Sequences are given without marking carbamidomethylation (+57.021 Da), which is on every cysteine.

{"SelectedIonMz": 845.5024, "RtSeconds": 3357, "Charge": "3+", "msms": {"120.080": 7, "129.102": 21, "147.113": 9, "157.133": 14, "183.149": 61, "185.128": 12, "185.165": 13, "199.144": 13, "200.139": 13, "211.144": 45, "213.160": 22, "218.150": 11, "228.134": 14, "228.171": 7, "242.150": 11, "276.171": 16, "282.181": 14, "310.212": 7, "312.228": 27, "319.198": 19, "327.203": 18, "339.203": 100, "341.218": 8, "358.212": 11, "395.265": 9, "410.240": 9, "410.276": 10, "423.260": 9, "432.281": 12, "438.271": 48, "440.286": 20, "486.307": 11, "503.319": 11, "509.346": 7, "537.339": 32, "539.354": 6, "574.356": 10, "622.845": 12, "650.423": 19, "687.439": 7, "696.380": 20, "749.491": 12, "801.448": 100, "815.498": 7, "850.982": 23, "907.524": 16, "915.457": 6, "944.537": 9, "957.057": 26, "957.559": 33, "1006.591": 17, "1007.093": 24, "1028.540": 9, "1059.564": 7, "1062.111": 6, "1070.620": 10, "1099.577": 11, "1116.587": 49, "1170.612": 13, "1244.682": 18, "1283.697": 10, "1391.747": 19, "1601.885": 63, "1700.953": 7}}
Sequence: IAPLQVVIVPIFKGDEQLAALTAK
ID confidence: almost certain
Competing matches: none close
Modifications: none; Formula: C119H200N28O32; Calculated monoisotopic mass: 2533.4883 Da; Mass error: -1.2 ppm; Share of listed intensity explained: 92%; Protein's organism: Prevotella intermedia; Precursor neutral mass: 2533.485 Da; Order not shown by the fragments: I1-A2, P10-I11
Assigned peaks:
120.080 F immonium
129.102 y1-H2O
147.113 y1
157.133 a2
183.149 internal-PL-CO
185.128 b2
185.165 internal-VI-CO
199.144 internal-VV
200.139 y2-H2O
211.144 internal-PL
213.160 internal-VI
218.150 y2
228.134 internal-QV
242.150 internal-LQ
276.171 internal-FK
282.181 b3
310.212 internal-IVP
312.228 internal-VVI
319.198 y3
327.203 internal-QVV
339.203 internal-PLQ
341.218 internal-LQV
358.212 internal-PIF
395.265 b4
410.240 internal-APLQ
432.281 y4
438.271 internal-PLQV
440.286 internal-LQVV
486.307 internal-PIFK
503.319 y5
537.339 internal-PLQVV
574.356 y6
622.845 y12(2+)
650.423 internal-PLQVVI
687.439 y7
696.380 y13(2+)
801.448 y15(2+)
815.498 y8
850.982 y16(2+)
907.524 y17(2+)
944.537 y9
957.057 y18(2+)
957.559 y18(2+) M+1
1006.591 y19(2+)
1007.093 y19(2+) M+1
1059.564 y10
1062.111 y20-NH3(2+)
1070.620 y20(2+)
1116.587 y11
1244.682 y12
1391.747 y13
1601.885 y15
1700.953 y16

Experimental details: Sample origin: Prevotella intermedia ATCC 25611 = DSM 20706. Recorded for this sample: strain: ATCC 25611; medium: brain-heart infusion and tryptic soy broth with hemin, vitamin K and cysteine; time: 24 h growth. Protease: trypsin. Mass spectrometer: Orbitrap Fusion Lumos.